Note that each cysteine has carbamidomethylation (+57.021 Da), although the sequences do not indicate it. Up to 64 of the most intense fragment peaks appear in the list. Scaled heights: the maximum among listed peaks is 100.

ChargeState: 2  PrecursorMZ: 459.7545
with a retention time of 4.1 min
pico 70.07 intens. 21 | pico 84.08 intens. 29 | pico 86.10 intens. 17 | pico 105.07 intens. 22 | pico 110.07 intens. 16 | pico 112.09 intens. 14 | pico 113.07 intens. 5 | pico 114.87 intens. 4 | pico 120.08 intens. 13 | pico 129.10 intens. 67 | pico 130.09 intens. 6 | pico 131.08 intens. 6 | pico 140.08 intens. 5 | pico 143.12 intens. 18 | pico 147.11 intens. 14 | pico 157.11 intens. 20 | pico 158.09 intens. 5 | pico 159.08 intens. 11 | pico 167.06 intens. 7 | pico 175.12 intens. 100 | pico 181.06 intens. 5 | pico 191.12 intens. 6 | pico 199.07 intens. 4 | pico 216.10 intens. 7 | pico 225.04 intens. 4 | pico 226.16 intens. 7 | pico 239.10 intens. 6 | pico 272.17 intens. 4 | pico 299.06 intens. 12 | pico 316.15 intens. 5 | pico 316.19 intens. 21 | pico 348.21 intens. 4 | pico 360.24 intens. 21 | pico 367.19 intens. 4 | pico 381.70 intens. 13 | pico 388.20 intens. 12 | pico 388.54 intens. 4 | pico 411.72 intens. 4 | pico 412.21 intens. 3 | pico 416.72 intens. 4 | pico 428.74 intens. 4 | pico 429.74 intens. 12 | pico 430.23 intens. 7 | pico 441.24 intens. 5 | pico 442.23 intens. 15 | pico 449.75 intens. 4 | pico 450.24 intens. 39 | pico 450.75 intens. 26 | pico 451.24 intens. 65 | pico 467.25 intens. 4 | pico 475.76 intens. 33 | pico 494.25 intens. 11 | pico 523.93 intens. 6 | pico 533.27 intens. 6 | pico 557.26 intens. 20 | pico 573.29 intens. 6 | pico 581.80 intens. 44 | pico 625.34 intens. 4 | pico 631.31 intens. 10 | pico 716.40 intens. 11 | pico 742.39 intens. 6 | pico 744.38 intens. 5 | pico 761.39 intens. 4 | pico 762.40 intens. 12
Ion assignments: y1 at 175.12; y5 at 625.34; y6 at 762.40; y6++ at 381.70; b4 at 494.25; b5 at 631.31; b6 at 744.38; y1-H2O at 157.11; y1-NH3 at 158.09; a6 at 716.40; parent-H2O++ at 450.75; parent-NH3++ at 451.24; imm(L/I) at 86.10; imm(H) at 110.07; imm(R-NH3) at 112.09
Candidate: RHAEHIR (good, 95%)
Modifications: none | Calculated mass: 917.4944 Da | Precursor error: +0.1 ppm | Source protein: Glutamine synthetase (A0A7M7IQ76) | Position in protein: 288-294 | Residues whose order the peaks leave open: A3-E4

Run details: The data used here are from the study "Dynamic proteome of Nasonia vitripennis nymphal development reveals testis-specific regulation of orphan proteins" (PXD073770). This one is from Nasonia vitripennis. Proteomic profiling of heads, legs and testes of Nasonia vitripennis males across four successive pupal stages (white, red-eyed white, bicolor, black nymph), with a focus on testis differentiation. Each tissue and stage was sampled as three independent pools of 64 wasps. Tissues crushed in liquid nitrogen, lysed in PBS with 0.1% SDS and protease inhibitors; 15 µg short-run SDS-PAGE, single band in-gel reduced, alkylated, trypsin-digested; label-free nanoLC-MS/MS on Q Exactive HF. Digestion protease: trypsin. These spectra were measured on Q Exactive HF.